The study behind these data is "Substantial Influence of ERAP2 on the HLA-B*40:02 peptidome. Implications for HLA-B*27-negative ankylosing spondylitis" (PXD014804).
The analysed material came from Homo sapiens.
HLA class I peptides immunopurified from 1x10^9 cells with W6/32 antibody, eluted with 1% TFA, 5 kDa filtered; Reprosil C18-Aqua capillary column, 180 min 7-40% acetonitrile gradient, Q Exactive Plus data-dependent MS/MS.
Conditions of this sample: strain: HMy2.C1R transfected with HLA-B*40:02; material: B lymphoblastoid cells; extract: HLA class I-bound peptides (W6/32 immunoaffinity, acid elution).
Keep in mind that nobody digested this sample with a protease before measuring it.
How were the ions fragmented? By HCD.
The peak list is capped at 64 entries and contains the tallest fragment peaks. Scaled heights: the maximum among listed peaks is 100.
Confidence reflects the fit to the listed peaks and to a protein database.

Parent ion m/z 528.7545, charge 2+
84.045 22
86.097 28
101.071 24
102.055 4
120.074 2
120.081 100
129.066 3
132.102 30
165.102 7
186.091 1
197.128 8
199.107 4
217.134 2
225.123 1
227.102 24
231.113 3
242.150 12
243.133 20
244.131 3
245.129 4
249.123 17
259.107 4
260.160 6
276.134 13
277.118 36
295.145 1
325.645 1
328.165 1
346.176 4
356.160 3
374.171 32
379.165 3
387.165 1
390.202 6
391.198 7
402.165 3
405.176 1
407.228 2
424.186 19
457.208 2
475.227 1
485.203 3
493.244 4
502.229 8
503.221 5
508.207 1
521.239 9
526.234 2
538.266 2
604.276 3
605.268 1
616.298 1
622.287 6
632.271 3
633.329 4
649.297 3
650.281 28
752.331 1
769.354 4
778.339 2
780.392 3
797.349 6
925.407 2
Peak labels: 132.10 is y1 +L, 260.16 is y2 +Q, 407.23 is y3 +F, 633.33 is y5 +PE, 780.39 is y6 +F, 277.12 is b2 +FE, 424.19 is b3 +F, 521.24 is b4 +P, 650.28 is b5 +E, 797.35 is b6 +F, 925.41 is b7 +Q, 242.15 is y2-H2O, 243.13 is y2-NH3, 390.20 is y3-NH3, 616.30 is y5-NH3, 259.11 is b2-H2O, 632.27 is b5-H2O, 249.12 is a2, 493.24 is a4, 622.29 is a5, 769.35 is a6, 199.11 is int PE-CO, 217.13 is int FP-CO, 227.10 is int PE, 245.13 is int FP, 276.13 is int FQ, 356.16 is int EFP-H2O, 374.17 is int EFP, 387.17 is int EFQ-H2O, 405.18 is int EFQ, 502.23 is int PEFQ, 84.05 is E-H2O immonium, 86.10 is L/I immonium, 101.07 is Q immonium, 102.06 is E immonium, 120.08 is F immonium
Call: FEFPEFQL, very strong
Modifications: none
Chemical formula: C53H69N9O14
Theoretical neutral mass: 1055.4964 Da
Precursor mass error: -1.8 ppm
Backbone bonds with an ion: 6 of 7
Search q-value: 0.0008
Protein: Small ribosomal subunit protein eS7 (RPS7, P62081)
Protein positions: 187-194
Taxon: Homo sapiens
Measured neutral mass: 1055.494 Da